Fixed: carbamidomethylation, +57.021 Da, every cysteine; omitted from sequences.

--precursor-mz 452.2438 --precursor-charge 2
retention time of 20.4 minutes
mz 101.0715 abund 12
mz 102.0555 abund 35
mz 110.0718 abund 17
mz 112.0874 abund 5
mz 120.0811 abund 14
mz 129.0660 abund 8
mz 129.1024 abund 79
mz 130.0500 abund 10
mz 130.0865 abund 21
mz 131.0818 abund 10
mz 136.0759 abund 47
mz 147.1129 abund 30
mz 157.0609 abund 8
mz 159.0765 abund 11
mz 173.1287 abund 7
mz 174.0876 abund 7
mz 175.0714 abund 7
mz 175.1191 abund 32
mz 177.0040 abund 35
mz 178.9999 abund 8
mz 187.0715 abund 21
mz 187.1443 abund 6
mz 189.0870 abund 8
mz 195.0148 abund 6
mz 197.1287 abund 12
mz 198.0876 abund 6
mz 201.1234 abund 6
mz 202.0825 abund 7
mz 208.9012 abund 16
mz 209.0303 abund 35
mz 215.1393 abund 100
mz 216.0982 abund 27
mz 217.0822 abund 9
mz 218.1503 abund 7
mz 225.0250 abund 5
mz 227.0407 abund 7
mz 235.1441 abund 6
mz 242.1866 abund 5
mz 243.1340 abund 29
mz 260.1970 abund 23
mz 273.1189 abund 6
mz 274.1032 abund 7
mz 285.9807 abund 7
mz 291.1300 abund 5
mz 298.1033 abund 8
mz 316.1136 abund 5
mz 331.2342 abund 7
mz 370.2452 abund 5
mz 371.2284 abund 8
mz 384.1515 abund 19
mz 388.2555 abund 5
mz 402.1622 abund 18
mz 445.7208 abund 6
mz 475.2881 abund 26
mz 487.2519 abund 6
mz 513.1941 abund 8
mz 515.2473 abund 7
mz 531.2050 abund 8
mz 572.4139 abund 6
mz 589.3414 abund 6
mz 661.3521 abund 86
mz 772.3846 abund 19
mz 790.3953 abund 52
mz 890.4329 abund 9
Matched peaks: Imm-Q at 101.07; Imm-E at 102.06; y1-H2O at 129.10; y1-NH3 at 130.09; y1 at 147.11; a2 at 215.14; y2-H2O at 242.19; b2 at 243.13; y2 at 260.20; internal GES at 274.10; internal EGE-H2O at 298.10; internal EGE at 316.11; y3-H2O at 370.25; y3-NH3 at 371.23; y3 at 388.26; internal GESQ at 402.16; y4 at 475.29; y6 at 661.35; y7-H2O at 772.38; y7 at 790.40
Proposed sequence: IEGESQIK 0.99
Mods: none
Molecular formula: C38H66N10O15
Theoretical neutral mass: 902.4709 Da
Precursor mass error: +2.4 ppm
Share of listed intensity explained: 53%
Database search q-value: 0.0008
Order taken from the database: G3-E4

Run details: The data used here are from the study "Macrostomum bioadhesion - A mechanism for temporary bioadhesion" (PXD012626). The sample was taken from Macrostomum lignano. Conditions of this sample: strain: DV1. The digest was prepared with trypsin. Run on Q Exactive, fragmented with HCD.